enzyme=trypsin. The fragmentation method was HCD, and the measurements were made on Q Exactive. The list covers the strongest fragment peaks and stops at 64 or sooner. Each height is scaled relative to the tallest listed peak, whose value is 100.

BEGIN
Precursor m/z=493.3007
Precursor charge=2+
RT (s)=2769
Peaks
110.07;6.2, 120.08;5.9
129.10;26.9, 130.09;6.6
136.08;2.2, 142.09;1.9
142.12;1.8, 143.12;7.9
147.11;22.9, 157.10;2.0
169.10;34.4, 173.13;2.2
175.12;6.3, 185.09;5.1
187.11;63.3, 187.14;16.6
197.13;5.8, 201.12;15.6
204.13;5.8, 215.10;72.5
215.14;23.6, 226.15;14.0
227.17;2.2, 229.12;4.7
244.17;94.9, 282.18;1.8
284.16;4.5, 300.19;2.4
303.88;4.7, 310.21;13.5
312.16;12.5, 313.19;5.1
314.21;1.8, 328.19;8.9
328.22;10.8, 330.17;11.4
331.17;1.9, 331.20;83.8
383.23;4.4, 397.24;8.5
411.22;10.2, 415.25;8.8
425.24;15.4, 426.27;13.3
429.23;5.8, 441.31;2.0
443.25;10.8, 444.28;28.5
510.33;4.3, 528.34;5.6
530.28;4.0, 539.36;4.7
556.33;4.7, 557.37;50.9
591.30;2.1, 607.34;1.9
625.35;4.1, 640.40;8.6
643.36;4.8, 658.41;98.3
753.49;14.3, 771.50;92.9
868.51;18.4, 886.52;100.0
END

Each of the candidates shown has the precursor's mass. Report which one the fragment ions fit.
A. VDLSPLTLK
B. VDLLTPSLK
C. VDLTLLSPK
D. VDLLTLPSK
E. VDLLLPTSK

Choice C (VDLTLLSPK).

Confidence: 99%
Fragment annotation: 129.10 (y1-H2O) | 130.09 (y1-NH3) | 147.11 (y1) | 157.10 (internal SP-CO) | 173.13 (internal LS-CO) | 185.09 (internal SP) | 187.11 (a2) | 187.14 (internal LT-CO) | 197.13 (internal LT-H2O) | 201.12 (internal LS) | 215.10 (b2) | 215.14 (internal LT) | 226.15 (y2-H2O) | 227.17 (internal LL) | 229.12 (internal DL) | 244.17 (y2) | 300.19 (a3) | 310.21 (internal LTL-H2O) | 312.16 (internal DLT-H2O) | 313.19 (y3-H2O) | 314.21 (internal LLS) | 328.19 (b3) | 328.22 (internal LTL) | 330.17 (internal DLT) | 331.20 (y3) | 411.22 (b4-H2O) | 415.25 (internal TLLS) | 426.27 (y4-H2O) | 429.23 (b4) | 441.31 (internal LTLL) | 443.25 (internal DLTL) | 444.28 (y4) | 539.36 (y5-H2O) | 557.37 (y5) | 640.40 (y6-H2O) | 658.41 (y6) | 753.49 (y7-H2O) | 771.50 (y7) | 868.51 (y8-H2O) | 886.52 (y8)